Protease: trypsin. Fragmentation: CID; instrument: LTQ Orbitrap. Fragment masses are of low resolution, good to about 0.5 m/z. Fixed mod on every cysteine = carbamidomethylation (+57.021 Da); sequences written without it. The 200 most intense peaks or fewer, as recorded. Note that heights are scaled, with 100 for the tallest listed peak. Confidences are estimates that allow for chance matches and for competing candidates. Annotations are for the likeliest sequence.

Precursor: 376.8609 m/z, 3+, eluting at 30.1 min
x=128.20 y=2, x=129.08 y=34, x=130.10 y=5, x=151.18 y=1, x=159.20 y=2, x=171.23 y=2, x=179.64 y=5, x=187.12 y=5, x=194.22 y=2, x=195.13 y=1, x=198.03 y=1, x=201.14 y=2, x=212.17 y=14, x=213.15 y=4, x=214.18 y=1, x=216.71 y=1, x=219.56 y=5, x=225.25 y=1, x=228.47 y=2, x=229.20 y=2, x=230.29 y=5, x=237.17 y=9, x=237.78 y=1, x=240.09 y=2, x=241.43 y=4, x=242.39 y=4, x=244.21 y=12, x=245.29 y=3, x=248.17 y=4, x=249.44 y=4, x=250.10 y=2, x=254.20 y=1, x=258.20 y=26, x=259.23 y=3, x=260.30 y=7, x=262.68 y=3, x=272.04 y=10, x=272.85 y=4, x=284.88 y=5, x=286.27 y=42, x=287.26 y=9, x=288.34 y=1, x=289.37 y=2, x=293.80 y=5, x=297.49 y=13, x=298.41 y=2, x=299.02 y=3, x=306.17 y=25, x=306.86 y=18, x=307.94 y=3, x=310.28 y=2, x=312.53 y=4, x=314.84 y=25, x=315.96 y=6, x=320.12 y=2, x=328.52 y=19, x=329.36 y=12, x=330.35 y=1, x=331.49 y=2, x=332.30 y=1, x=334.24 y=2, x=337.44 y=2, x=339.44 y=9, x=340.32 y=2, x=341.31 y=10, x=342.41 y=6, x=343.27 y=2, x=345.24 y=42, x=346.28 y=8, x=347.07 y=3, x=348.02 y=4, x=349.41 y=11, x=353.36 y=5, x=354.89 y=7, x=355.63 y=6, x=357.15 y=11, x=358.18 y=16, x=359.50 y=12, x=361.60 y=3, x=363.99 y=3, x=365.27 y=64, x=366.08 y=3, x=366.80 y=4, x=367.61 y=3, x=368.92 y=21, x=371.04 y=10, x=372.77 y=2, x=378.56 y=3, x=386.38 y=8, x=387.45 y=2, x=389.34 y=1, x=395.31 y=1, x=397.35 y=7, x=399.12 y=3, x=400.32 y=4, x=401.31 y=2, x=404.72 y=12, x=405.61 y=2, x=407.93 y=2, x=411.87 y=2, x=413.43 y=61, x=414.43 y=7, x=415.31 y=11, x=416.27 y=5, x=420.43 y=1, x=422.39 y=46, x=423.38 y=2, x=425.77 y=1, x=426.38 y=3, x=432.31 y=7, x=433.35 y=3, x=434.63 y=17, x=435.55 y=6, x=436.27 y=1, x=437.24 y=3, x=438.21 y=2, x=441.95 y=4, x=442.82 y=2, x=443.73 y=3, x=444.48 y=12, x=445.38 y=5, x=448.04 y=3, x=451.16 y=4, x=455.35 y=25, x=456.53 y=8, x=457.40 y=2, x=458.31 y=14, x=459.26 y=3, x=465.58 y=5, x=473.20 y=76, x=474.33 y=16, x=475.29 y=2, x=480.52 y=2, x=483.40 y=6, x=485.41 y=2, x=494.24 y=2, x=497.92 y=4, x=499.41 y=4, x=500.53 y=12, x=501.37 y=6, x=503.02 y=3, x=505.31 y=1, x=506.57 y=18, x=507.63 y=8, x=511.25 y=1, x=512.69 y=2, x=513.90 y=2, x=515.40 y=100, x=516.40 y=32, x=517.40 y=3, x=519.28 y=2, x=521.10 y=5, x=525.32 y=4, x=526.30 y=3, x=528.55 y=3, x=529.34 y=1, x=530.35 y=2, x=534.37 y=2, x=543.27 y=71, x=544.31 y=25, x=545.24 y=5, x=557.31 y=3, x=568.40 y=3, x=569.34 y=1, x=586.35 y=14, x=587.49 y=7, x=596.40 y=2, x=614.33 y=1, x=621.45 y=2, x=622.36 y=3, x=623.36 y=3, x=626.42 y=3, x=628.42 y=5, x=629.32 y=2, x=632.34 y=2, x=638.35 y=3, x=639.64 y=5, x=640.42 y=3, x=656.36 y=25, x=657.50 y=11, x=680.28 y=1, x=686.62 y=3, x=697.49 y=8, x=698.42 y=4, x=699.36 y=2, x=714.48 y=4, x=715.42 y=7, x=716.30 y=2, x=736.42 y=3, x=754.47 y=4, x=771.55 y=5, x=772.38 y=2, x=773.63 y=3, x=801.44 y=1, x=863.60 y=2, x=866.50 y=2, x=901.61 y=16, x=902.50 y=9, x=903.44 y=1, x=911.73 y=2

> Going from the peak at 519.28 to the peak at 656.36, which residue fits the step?
Gap of 137.08 observed, consistent with residue mass 137.06 for histidine (H).

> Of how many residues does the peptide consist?
It contains 10 residues.

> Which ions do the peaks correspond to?
359.50 is y3 | 473.20 is y4 | 306.17 is y5²⁺ | 697.49 is y6 | 349.41 is y6²⁺ | 258.20 is b2 | 345.24 is b3 | 432.31 is b4 | 519.28 is b5 | 656.36 is b6 | 129.08 is y1-H2O | 341.31 is y3-H2O | 455.35 is y4-H2O | 415.31 is b4-NH3 | 371.04 is prec-H2O³⁺ | 456.53 is y4-H2O iso1 | 474.33 is y4 iso1 | 657.50 is b6 iso1 | 698.42 is y6 iso1

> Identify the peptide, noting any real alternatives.
QESSSHNVIK 99%

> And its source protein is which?
Xin actin-binding repeat-containing protein 2 (Xirp2, Q4U4S6), residues 2304 to 2313.

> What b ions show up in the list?
b2, b3, b4, b5 and b6.

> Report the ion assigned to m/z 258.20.
It is b2 at m/z 258.20: the first 2 residues (QE), charge 1+.

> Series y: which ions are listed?
y3, y4, y5 and y6.